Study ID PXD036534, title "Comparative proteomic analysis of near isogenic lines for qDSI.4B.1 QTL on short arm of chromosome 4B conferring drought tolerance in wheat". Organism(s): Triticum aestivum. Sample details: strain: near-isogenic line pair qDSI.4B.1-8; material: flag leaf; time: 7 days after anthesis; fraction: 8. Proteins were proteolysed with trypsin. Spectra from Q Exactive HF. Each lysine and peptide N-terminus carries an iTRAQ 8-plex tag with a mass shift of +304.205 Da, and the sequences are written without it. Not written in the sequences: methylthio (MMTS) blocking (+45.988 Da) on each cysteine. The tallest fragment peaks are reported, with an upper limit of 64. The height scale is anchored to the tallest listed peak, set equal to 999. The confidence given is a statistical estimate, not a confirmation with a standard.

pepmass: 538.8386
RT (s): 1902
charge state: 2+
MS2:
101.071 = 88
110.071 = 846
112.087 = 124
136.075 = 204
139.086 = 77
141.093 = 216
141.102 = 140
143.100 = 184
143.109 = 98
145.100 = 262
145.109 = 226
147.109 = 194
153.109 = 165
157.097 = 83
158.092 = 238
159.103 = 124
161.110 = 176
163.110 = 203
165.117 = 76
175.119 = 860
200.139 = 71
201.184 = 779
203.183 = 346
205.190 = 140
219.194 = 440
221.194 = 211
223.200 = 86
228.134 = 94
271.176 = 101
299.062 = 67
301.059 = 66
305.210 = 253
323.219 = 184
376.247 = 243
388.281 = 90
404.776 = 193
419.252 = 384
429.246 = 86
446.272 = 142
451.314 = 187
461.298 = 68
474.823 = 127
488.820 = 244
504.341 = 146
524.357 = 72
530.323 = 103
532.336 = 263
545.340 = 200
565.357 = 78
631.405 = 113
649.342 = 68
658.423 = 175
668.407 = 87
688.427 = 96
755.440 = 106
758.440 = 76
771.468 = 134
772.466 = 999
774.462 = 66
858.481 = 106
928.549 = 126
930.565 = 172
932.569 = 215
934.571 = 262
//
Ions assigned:
112.087	imm. R-17
158.092	y1-17
175.119	y1
271.176	y2-17
305.210	whole tag
419.252	b1
429.246	y4-17
446.272	y4
504.341	a2
530.323	prec-17(2+)
532.336	b2
545.340	y5
631.405	b3
658.423	y6
688.427	b4
771.468	b5-18
ID: NIVGTLR (prob. 98%)
PTMs: only the fixed ones | Monoisotopic mass: 1075.6656 Da | Precursor error: -2.8 ppm | Matched intensity: 27% | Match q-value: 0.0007 | Order not shown by the fragments: T5-L6